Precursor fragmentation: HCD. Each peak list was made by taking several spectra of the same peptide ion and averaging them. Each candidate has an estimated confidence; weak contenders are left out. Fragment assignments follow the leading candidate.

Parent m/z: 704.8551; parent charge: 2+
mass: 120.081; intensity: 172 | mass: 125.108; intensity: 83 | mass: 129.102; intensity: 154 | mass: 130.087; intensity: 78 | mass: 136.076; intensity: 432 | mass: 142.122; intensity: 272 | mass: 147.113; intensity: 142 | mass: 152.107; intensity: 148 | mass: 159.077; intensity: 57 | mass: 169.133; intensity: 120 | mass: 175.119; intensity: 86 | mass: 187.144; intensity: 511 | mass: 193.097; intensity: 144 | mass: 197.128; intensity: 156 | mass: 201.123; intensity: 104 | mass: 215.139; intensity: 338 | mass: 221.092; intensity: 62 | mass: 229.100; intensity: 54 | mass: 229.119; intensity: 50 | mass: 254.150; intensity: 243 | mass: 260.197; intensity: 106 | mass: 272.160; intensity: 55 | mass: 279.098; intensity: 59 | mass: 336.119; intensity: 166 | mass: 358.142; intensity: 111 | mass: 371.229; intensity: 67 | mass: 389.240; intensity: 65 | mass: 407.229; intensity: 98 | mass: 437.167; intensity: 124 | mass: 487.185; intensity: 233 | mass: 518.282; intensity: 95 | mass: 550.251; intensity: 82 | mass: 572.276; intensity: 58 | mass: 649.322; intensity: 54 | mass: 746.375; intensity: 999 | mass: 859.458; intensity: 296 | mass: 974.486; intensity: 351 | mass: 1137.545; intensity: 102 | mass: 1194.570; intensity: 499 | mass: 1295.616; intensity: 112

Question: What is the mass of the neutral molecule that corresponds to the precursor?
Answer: Evaluating 2 × (m/z − 1.00728) gives 1407.696 Da.

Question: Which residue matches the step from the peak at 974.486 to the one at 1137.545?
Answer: The two peaks differ by 163.059; this matches tyrosine (Y), residue mass 163.063.

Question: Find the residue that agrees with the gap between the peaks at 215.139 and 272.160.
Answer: Measured gap 57.021 versus residue mass 57.021: a match to glycine (G).

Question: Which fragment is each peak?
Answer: 147.113 is y1; 260.197 is y2; 389.240 is y3; 518.282 is y4; 649.322 is y5; 746.375 is y6; 859.458 is y7; 974.486 is y8; 1137.545 is y9; 1194.570 is y10; 1295.616 is y11; 215.139 is b2; 272.160 is b3; 550.251 is b5; 129.102 is y1-18; 130.087 is y1-17; 371.229 is y3-18; 197.128 is b2-18; 254.150 is b3-18; 187.144 is a2; 159.077 is internal TG; 193.097 is internal GY-28; 201.123 is internal DL-28; 221.092 is internal GY; 229.100 is internal PM; 229.119 is internal DL; 279.098 is internal YD; 336.119 is internal GYD; 358.142 is internal PME; 437.167 is internal TGYD; 487.185 is internal PMEE; 136.076 is immonium Y

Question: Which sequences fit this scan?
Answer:
- LTGYDLPMEELK (very high)